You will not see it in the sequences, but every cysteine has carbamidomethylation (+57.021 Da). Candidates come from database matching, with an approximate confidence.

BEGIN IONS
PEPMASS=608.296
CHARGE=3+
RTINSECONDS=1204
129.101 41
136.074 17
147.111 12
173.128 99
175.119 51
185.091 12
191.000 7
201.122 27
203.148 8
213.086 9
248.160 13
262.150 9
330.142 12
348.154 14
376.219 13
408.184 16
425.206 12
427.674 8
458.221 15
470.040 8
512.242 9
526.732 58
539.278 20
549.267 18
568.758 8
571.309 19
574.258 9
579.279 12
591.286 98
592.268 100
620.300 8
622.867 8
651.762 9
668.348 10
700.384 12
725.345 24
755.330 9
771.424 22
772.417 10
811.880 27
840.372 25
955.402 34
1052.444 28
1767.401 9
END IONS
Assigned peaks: y1-H2O at 129.10, Y immonium at 136.07, y1 at 147.11, a2 at 173.13, internal-PD-CO at 185.09, b2 at 201.12, internal-PD at 213.09, y2 at 248.16, y4 at 376.22, internal-KEEA at 458.22, y10²⁺ at 526.73, y5 at 539.28, b6 at 700.38, y7 at 725.35, y14²⁺ at 755.33, b7 at 771.42, y15²⁺ at 811.88, y8 at 840.37, y9 at 955.40, y10 at 1052.44
Ranked matches:
- TVIKEEAPDDGEYGATK (secure)
Modifications: none | Calculated monoisotopic mass: 1821.8632 Da | Backbone bonds with an ion: 11 of 16 | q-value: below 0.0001 | From protein: Homeobox protein ceh-38 (ceh-38, Q19720) | Protein positions: 621-637

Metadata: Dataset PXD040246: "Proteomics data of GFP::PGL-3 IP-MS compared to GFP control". Sample origin: Caenorhabditis elegans. Conditions of this sample: material: embryos; treatment: heat stress (26 °C); extract: GFP-Trap immunoprecipitation. For digestion, trypsin was used. MS/MS on Orbitrap Exploris 480, fragmentation by HCD.